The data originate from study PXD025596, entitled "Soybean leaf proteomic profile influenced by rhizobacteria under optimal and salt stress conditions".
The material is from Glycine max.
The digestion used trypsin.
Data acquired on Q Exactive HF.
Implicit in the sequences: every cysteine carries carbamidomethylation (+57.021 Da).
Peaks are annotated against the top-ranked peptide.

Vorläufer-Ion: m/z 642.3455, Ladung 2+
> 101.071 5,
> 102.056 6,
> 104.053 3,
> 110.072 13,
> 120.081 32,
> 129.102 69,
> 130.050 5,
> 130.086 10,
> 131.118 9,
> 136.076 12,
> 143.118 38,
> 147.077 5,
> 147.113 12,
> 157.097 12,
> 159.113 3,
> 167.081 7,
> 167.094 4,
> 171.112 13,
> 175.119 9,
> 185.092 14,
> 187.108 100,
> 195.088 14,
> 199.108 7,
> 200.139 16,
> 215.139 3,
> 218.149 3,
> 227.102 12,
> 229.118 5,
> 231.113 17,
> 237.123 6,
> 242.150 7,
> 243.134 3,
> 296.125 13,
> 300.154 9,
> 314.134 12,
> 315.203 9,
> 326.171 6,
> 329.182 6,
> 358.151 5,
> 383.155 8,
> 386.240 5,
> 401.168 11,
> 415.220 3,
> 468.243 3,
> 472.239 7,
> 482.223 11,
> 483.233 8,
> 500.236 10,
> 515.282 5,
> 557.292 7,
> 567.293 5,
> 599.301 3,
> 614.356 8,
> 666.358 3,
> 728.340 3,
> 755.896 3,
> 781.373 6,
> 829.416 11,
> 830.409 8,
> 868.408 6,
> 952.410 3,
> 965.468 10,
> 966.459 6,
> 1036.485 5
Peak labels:
mz,ion
187.108,y_2 +PA
315.203,y_3 +K
386.240,y_4 +A
515.282,y_5 +E
614.356,y_6 +V
557.292,y_11²⁺
171.112,b_2 +GL
143.118,a_2
296.125,internal-PSE-H2O
300.154,internal-VEA
314.134,internal-PSE
329.182,internal-EAK
401.168,internal-PSES
415.220,internal-ESVV
500.236,internal-PSESV
599.301,internal-PSESVV
102.056,imm(E)
Peptide call: GLPSESVVEAKPA, 0.99
Elemental formula: C56H94N14O20 | Theoretical neutral mass: 1282.6769 Da | Error: -0.3 ppm | Share of listed intensity explained: 38% | Cleavages seen: 6 of 12 | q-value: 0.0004 | Neutral mass: 1282.676 Da | Residues whose order the peaks leave open: G1-L2, P3-V7, P12-A13